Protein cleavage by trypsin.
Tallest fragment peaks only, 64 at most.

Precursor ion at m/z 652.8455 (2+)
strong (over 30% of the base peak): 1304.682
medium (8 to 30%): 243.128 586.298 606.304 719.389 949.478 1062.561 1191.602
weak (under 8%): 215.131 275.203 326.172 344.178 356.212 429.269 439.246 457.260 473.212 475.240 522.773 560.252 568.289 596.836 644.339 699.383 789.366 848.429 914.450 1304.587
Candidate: IEITEISEDKK (confidence 50%); or IEITELSEDKK (confidence 50%)
Precursor neutral mass: 1303.676 Da
Assigned peaks (first sequence): 275.203 [y2], 606.304 [y5], 719.389 [y6], 848.429 [y7], 949.478 [y8], 475.240 [y8++], 1062.561 [y9], 1191.602 [y10], 243.128 [b2], 356.212 [b3], 457.260 [b4], 586.298 [b5], 699.383 [b6], 522.773 [y9-H2O++], 439.246 [b4-H2O], 568.289 [b5-H2O], 429.269 [a4], 644.339 [p-NH3++], 1304.682 [p], 344.178 [int(EIT)]